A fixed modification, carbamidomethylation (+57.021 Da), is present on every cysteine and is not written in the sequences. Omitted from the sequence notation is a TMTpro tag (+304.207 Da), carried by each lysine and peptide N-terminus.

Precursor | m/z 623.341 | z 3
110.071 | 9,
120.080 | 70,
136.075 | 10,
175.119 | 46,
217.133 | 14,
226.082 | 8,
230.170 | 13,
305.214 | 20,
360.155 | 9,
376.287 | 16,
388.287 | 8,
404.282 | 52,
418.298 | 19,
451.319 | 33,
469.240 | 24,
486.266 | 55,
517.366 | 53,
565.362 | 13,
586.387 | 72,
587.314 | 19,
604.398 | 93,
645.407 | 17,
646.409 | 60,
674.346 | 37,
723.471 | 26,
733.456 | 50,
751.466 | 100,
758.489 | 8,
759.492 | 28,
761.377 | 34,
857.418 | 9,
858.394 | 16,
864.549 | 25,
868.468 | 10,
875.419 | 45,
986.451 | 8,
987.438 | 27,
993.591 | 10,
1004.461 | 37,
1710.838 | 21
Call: VISFIENSSTPVDR (0.99)
Mods: only the fixed ones; Formula: C76[13C]7H135N19[15N]2O27; Calculated monoisotopic mass: 1867.0012 Da; Cleavages seen: 11 of 13; From protein: TBC1 domain family member 23 (Tbc1d23, Q8K0F1); Protein positions: 505-518; Observed mass: 1867.001 Da
Marked peaks:
imm. F: 120.080
y1: 175.119
intact tag: 305.214
a1: 376.287
b1: 404.282
y4-NH3: 469.240
y4: 486.266
b2: 517.366
b3-H2O: 586.387
y5: 587.314
b3: 604.398
y6: 674.346
a4: 723.471
b4-H2O: 733.456
b4: 751.466
y7: 761.377
y8-NH3: 858.394
b5: 864.549
y8: 875.419
y9-H2O: 986.451
y9-NH3: 987.438
b6: 993.591
y9: 1004.461

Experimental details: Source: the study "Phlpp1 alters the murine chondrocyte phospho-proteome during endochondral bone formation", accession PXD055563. Organism(s): Mus musculus. Sample details: material: chondrocytes; extract: total protein (unenriched); fraction: 10. The peptides result from digestion with trypsin. MS/MS acquired on Orbitrap Fusion Lumos.